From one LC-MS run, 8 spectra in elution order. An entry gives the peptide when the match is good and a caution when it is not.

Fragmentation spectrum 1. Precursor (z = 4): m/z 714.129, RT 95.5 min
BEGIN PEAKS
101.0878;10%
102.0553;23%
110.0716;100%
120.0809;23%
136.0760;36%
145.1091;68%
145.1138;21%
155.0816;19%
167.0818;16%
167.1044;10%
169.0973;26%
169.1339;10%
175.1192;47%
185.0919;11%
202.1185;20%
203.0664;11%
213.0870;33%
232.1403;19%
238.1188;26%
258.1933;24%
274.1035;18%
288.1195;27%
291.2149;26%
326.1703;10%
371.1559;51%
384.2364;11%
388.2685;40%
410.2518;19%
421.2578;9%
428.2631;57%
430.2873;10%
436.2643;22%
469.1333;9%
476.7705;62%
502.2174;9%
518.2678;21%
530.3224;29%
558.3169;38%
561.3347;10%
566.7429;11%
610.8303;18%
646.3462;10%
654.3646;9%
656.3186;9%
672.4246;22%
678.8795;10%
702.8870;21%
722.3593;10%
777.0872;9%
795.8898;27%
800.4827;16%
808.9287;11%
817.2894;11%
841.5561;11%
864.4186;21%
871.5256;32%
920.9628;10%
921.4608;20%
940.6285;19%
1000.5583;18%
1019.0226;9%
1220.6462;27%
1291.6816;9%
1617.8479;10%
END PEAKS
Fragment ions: 102.06 = E immonium | 136.08 = Y immonium | 145.11 = intact tag | 258.19 = b1 | 291.21 = y1 | 326.17 = internal-PDL | 388.27 = y2 | 428.26 = b3-H3PO4 | 436.26 = y7^2 | 610.83 = y10^2 | 646.35 = y11^2 | 672.42 = y5 | 702.89 = y12^2 | 800.48 = y6 | 808.93 = y14^2 | 871.53 = y7 | 1000.56 = y8 | 1220.65 = y10 | 1291.68 = y11
Peptide call: (itraq4)-LTS(ph)PAAAEK(itraq4)PDLAGYEAQGARPK(itraq4)
How sure: probable, 85%
Lower-ranked matches: (itraq4)-LT(ph)SPAAAEK(itraq4)PDLAGYEAQGARPK(itraq4), outside chance, 10%
PTMs: an iTRAQ 4-plex tag on the N-terminus, phosphorylation on S3, an iTRAQ 4-plex tag on K9 and an iTRAQ 4-plex tag on K23
Source protein: G-protein-signaling modulator 1 (Gpsm1, Q6IR34)

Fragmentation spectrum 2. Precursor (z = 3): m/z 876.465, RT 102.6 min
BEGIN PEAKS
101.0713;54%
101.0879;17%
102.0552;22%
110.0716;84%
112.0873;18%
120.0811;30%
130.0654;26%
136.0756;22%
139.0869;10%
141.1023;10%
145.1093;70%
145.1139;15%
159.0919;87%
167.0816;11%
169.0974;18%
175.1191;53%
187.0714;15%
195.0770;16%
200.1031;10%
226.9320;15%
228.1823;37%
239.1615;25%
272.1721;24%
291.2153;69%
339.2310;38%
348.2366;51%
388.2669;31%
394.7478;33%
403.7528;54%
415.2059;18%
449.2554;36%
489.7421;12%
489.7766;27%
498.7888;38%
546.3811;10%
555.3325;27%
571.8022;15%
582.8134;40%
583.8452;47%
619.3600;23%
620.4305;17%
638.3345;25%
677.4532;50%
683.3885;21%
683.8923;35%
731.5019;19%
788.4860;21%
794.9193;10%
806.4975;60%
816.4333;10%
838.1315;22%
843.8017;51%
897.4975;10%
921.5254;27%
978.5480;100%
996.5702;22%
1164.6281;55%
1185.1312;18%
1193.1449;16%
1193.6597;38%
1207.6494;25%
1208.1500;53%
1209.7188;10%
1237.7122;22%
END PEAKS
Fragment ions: 101.07 = Q immonium | 102.06 = E immonium | 112.09 = R-NH3 immonium | 145.11 = intact tag | 159.09 = W immonium | 187.07 = internal-EG | 200.10 = internal-AQ | 291.22 = y1 | 339.23 = y4^2 | 348.24 = y2 | 394.75 = y5-H2O^2 | 403.75 = y5^2 | 449.26 = b8-H3PO4^2 | 489.78 = y7^2 | 498.79 = b9-H3PO4^2 | 555.33 = b10-H3PO4^2 | 582.81 = y8^2 | 583.85 = b11-H3PO4^2 | 619.36 = b12-H3PO4^2 | 620.43 = y3 | 638.33 = y9-NH3^2 | 677.45 = y4 | 683.39 = b13-H3PO4^2 | 683.89 = b13-H3PO4^2 13C | 788.49 = y5-H2O | 806.50 = y5 | 843.80 = precursor-H3PO4^3 | 897.50 = b8-H3PO4 | 921.53 = y6 | 978.55 = y7 | 996.57 = b9-H3PO4 | 1164.63 = y8 | 1237.71 = b12-H3PO4
Peptide call: (itraq4)-S(ph)GGNRVTVVLGAQWGDEGK(itraq4)GK(itraq4)
How sure: uncertain, 55%
Lower-ranked matches: (itraq4)-SGGNRVT(ph)VVLGAQWGDEGK(itraq4)GK(itraq4), uncertain, 40%
Source protein: Adenylosuccinate synthetase isozyme 2 (Adss2, P46664)

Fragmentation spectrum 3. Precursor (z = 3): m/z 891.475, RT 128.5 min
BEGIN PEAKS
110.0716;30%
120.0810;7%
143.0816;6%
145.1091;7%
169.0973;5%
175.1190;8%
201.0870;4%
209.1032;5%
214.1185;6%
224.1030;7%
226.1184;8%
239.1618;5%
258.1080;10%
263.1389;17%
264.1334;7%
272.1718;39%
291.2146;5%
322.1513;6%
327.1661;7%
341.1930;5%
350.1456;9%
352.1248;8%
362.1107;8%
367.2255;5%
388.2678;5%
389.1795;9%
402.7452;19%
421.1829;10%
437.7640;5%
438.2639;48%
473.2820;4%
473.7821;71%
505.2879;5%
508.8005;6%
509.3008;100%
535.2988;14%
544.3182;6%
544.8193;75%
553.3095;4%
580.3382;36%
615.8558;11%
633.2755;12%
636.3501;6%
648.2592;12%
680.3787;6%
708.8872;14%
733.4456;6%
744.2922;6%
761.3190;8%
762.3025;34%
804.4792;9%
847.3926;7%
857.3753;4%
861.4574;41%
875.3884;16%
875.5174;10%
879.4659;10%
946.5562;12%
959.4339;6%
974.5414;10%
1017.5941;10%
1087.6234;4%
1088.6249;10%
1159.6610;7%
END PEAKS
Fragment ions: 143.08 = internal-AA | 145.11 = intact tag | 175.12 = y1 | 201.09 = internal-AE | 214.12 = internal-AAA | 226.12 = internal-PQ | 258.11 = internal-AEG | 272.17 = y2 | 327.17 = internal-PQT | 341.19 = y3-H3PO4 | 362.11 = internal-PPS(ph) | 367.23 = b5^2 | 402.75 = b6^2 | 438.26 = b7^2 | 473.78 = b8^2 | 509.30 = b9^2 | 535.30 = y5-H3PO4 | 544.32 = y10-H3PO4^2 | 544.82 = b10^2 | 580.34 = b11^2 | 615.86 = b12^2 | 633.28 = y5 | 636.35 = y6-H3PO4 | 680.38 = b13^2 | 708.89 = b14^2 | 733.45 = b5 | 804.48 = b6 | 861.46 = y8-H3PO4 | 875.52 = b7 | 946.56 = b8 | 959.43 = y8 | 974.54 = y9-H3PO4 | 1017.59 = b9 | 1087.62 = y10-H3PO4 | 1088.62 = b10 | 1159.66 = b11
Peptide call: (itraq4)-K(itraq4)SSAAAAAAAAAEGALLPQTPPS(ph)PR
How sure: secure, 98%
PTMs: an iTRAQ 4-plex tag on the N-terminus, an iTRAQ 4-plex tag on K1 and phosphorylation on S23
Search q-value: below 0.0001
Source protein: Ras-specific guanine nucleotide-releasing factor RalGPS2 (Ralgps2, Q9ERD6)

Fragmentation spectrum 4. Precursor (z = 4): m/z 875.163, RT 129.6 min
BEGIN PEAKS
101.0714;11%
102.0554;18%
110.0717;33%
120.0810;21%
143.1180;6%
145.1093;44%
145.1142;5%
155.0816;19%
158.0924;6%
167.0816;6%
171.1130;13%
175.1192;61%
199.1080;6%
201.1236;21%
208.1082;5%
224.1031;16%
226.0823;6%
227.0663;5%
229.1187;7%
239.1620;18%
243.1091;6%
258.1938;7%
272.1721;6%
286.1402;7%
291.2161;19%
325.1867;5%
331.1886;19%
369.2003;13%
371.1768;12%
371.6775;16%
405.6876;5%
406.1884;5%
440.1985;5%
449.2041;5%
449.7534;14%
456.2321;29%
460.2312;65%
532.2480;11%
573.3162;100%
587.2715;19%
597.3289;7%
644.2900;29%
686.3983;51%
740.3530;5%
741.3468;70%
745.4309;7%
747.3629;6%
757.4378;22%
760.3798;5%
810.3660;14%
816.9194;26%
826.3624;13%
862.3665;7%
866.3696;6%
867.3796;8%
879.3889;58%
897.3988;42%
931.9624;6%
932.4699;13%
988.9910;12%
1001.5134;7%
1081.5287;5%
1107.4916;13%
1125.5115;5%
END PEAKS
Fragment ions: 101.07 = Q immonium | 102.06 = E immonium | 110.07 = H immonium | 143.12 = internal-GL-CO | 145.11 = intact tag | 155.08 = internal-PG | 158.09 = y1-NH3 | 171.11 = internal-GL | 175.12 = y1 | 201.12 = internal-IS | 229.12 = internal-LD | 243.11 = internal-NQ | 286.14 = internal-GLD | 331.19 = b1 | 369.20 = y3 | 371.18 = y7^2 | 405.69 = y8-H3PO4^2 | 406.19 = y8-H3PO4^2 13C | 449.20 = y9-H3PO4^2 | 456.23 = y4 | 460.23 = b2 | 573.32 = b3 | 587.27 = y5 | 644.29 = y6 | 686.40 = b4 | 741.35 = y7 | 757.44 = b5 | 810.37 = y8-H3PO4 | 816.92 = b11^2 | 897.40 = y9-H3PO4 | 931.96 = b13^2 | 932.47 = b13^2 13C | 988.99 = b14^2 | 1001.51 = b7 | 1081.53 = b16^2 | 1125.51 = y11-H3PO4
Peptide call: (itraq4)-WEIIAEDETK(itraq4)ETENQGLDISS(ph)PGMSGHR
How sure: secure, 99%
PTMs: an iTRAQ 4-plex tag on the N-terminus, an iTRAQ 4-plex tag on K10 and phosphorylation on S21
Source protein: Transcription initiation factor TFIID subunit 7 (Taf7, Q9R1C0)

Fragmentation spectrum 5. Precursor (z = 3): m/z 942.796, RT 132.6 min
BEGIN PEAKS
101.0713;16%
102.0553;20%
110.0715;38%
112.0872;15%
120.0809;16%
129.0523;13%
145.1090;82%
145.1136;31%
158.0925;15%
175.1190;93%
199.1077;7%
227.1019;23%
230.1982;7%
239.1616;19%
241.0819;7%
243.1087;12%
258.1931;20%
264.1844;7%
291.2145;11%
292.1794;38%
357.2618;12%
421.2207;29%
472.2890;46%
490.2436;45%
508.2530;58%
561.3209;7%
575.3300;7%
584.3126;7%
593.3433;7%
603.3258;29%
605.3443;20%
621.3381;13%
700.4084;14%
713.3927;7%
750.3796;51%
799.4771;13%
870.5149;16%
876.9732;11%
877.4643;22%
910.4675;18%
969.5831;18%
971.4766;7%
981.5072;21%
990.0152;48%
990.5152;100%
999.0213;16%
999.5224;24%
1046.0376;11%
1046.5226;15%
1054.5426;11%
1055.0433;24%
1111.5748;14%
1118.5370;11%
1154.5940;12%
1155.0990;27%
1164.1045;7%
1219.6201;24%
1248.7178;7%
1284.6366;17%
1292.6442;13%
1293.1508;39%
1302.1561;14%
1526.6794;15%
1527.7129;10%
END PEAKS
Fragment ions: 101.07 = Q immonium | 102.06 = E immonium | 112.09 = R-NH3 immonium | 120.08 = F immonium | 145.11 = intact tag | 158.09 = y1-NH3 | 175.12 = y1 | 264.18 = a1 | 292.18 = b1 | 421.22 = b2 | 490.24 = b3-H2O | 508.25 = b3 | 584.31 = y5-NH3 | 593.34 = a4 | 603.33 = b4-H2O | 621.34 = b4 | 700.41 = y6 | 750.38 = b5 | 799.48 = y7 | 870.51 = y8 | 876.97 = y16-H3PO4^2 | 969.58 = y9 | 990.02 = y18-H3PO4^2 | 990.52 = y18-H3PO4^2 13C | 1054.54 = y19-H3PO4^2 | 1055.04 = y19-H3PO4^2 13C | 1154.59 = y21-H3PO4^2 | 1155.10 = y21-H3PO4^2 13C
Peptide call: (itraq4)-FESLEPEMNNQAS(ph)RVAVVNQIAR
How sure: secure, 99%
PTMs: an iTRAQ 4-plex tag on the N-terminus and phosphorylation on S13
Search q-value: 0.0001
Source protein: Spectrin beta chain, non-erythrocytic 1 (Sptbn1, Q62261)

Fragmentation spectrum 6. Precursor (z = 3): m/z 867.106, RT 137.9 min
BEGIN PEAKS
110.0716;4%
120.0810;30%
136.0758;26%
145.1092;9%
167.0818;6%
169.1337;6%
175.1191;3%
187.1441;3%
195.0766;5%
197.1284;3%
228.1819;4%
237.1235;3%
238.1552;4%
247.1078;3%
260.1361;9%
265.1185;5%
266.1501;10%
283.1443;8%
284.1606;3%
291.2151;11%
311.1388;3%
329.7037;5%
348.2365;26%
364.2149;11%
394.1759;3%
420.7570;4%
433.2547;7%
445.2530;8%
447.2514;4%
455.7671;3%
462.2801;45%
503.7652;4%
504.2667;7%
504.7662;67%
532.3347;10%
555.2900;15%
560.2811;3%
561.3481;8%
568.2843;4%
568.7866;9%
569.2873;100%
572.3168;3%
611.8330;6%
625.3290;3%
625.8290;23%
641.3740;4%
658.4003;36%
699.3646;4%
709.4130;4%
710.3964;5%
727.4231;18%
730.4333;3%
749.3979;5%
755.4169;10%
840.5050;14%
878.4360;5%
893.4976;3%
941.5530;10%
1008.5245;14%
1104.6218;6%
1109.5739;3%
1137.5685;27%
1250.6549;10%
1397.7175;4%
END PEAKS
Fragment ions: 120.08 = F immonium | 136.08 = Y immonium | 145.11 = intact tag | 169.13 = internal-PV-CO | 197.13 = internal-PV | 237.12 = internal-TY-CO | 247.11 = internal-TY-H2O | 260.14 = b1 | 265.12 = internal-TY | 283.14 = internal-FY-CO | 291.22 = y1 | 311.14 = internal-FY | 329.70 = y5^2 | 348.24 = y2 | 364.21 = y6-H3PO4^2 | 420.76 = y7-H3PO4^2 | 445.25 = y3-NH3 | 447.25 = b5^2 | 462.28 = y3 | 504.77 = b6^2 | 532.33 = b2 | 560.28 = b7-H2O^2 | 561.35 = y4 | 569.29 = b7^2 | 625.83 = b8^2 | 641.37 = y5-NH3 | 658.40 = y5 | 699.36 = b9^2 | 727.42 = y6-H3PO4 | 730.43 = b4 | 840.51 = y7-H3PO4 | 893.50 = b5 | 941.55 = y8-H3PO4 | 1008.52 = b6 | 1104.62 = y9-H3PO4 | 1109.57 = a7 | 1137.57 = b7 | 1250.65 = b8 | 1397.72 = b9
Peptide call: (itraq4)-DK(itraq4)PTYDEIFYTLS(ph)PVNGK(itraq4)
How sure: secure, 99%
PTMs: an iTRAQ 4-plex tag on the N-terminus, an iTRAQ 4-plex tag on K2, phosphorylation on S13 and an iTRAQ 4-plex tag on K18
Source protein: EH domain-containing protein 1 (Ehd1, Q9WVK4)

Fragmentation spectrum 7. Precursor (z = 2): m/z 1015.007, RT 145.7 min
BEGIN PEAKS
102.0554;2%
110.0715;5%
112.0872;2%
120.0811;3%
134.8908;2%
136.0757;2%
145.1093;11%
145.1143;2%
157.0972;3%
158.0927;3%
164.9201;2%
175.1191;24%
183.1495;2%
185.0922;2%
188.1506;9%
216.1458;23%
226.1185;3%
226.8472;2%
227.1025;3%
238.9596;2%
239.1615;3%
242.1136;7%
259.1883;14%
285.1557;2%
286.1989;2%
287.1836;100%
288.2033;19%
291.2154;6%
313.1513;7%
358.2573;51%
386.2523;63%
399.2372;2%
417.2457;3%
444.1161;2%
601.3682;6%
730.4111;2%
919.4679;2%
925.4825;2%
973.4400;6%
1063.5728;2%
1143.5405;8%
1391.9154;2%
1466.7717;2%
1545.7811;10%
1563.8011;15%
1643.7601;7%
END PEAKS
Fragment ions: 102.06 = E immonium | 112.09 = R-NH3 immonium | 136.08 = Y immonium | 145.11 = intact tag | 157.10 = internal-PS-CO | 158.09 = y1-NH3 | 175.12 = y1 | 185.09 = internal-PS | 188.15 = a1 | 216.15 = b1 | 242.11 = internal-PSG | 259.19 = a2 | 287.18 = b2 | 288.20 = y2 | 313.15 = internal-PSGA | 358.26 = a3 | 386.25 = b3 | 399.24 = y3-H2O | 417.25 = y3 | 601.37 = y5 | 730.41 = y6 | 925.48 = b10-H3PO4 | 1063.57 = y9 | 1545.78 = y15-H3PO4 | 1643.76 = y15
Peptide call: (itraq4)-AAVPSGAS(ph)TGIYEALELR
How sure: outside chance, 35%
Lower-ranked matches: (itraq4)-AAVPS(ph)GASTGIYEALELR, outside chance, 30%; (itraq4)-AAVPSGAST(ph)GIYEALELR, outside chance, 20%; (itraq4)-AAVPSGASTGIY(ph)EALELR, outside chance, 15%

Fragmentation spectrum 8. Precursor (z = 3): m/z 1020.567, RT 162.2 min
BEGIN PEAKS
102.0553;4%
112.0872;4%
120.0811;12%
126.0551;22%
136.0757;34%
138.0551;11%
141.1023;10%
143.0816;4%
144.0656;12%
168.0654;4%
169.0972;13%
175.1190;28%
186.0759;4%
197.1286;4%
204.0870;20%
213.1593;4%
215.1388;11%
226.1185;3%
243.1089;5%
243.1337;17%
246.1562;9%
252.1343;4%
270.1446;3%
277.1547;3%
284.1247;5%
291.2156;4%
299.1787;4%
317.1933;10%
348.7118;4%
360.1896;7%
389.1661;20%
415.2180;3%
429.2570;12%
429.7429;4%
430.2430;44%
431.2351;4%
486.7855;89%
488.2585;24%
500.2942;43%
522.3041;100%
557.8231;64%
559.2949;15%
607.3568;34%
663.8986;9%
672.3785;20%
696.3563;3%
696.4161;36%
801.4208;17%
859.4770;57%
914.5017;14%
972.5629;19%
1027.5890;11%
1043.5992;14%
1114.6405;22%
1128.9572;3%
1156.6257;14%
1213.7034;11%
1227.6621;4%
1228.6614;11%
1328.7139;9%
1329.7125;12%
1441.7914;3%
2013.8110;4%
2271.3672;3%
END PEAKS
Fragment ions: 102.06 = E immonium | 112.09 = R-NH3 immonium | 136.08 = Y immonium | 141.10 = internal-AP-CO | 143.08 = internal-AA | 169.10 = internal-AP | 175.12 = y1 | 197.13 = internal-PV | 213.16 = internal-VL | 215.14 = internal-LT | 226.12 = internal-GAP | 243.11 = internal-AGN | 243.13 = internal-LE | 246.16 = y2 | 277.15 = internal-YL | 317.19 = y3 | 360.19 = internal-PVY | 415.22 = internal-LTAE | 429.26 = b4 | 431.24 = y4 | 488.26 = y5 | 500.29 = b5 | 559.29 = y6 | 672.38 = y7 | 696.42 = b7 | 801.42 = y8 | 859.48 = b8 | 914.50 = y9 | 972.56 = b9 | 1027.59 = y10 | 1043.60 = b10 | 1114.64 = b11 | 1156.63 = y11 | 1213.70 = b12 | 1227.66 = y12 | 1328.71 = y13 | 1329.71 = y13 13C | 1441.79 = y14
Peptide call: (itraq4)-VGAGAPVYLAAVLEYLTAEILELAGNAAR
How sure: secure, 99%
PTMs: an iTRAQ 4-plex tag on the N-terminus
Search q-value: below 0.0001

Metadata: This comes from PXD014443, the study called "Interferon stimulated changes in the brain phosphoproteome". Taxon: Mus musculus. Sample conditions: material: primary astrocytes; extract: singly phosphorylated peptides; fraction: 2. Proteolytic enzyme: trypsin. Spectrometer: Q Exactive.